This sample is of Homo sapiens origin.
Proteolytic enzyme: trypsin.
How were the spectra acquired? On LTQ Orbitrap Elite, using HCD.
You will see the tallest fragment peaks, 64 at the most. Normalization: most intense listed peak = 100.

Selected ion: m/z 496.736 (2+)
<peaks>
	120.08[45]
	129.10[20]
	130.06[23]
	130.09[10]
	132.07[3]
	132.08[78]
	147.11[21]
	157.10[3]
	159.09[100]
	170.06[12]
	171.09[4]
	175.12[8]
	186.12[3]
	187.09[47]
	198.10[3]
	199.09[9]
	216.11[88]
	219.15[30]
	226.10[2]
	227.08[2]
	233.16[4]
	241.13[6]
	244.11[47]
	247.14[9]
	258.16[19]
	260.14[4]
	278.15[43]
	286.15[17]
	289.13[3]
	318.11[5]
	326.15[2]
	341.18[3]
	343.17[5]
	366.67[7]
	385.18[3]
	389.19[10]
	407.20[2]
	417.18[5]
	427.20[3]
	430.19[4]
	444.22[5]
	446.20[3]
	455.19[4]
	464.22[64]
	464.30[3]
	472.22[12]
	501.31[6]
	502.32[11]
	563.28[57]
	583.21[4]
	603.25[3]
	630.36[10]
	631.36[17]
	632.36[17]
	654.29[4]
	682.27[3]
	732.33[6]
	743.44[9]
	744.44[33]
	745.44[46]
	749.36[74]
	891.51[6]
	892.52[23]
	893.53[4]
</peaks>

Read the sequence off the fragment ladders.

Precursor m/z 496.736, charge 2+, neutral mass 991.457 Da.

With water plus a proton (19.018) as the starting point, the y ladder from the C-terminus reads:
y1 147.11: +128.09 = K
y2 278.15: +131.04 = M
y3 407.20: +129.05 = E
y4 464.22: +57.02 = G
y5 563.28: +99.06 = V
y6 749.36: +186.08 = W
From the final y ion to the whole peptide (MH+): 243.10 = a gap (could be D + K, or D + Q, or E + N, or G + W, in either order)

b-ion ladder, read starting at the N-terminus, from a single proton (1.007):
b2 244.11: +243.10 = a gap (could be D + K, or D + Q, or E + N, or G + W, in either order)
b3 430.19: +186.08 = W

Putting the steps together: {243.10}WVGEMK. This is not a full sequence.

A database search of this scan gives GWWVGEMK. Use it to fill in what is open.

- GW: calculated 243.101, observed 243.10
Whole peptide: calculated 991.459 Da, measured 991.457.

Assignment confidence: high, 99%
Peak assignments: y1-H2O 129.10, y1-NH3 130.09, y1 147.11, internal-VG 157.10, imm(W) 159.09, a2 216.11, b2-H2O 226.10, b2 244.11, y2-H2O 260.14, y2 278.15, internal-GEM 318.11, internal-WVG 343.17, y6-NH3^2 366.67, y3-H2O 389.19, y3 407.20, internal-VGEM 417.18, b3 430.19, y4-H2O 446.20, y4 464.22, internal-WVGE 472.22, y5 563.28, y6-NH3 732.33, y6 749.36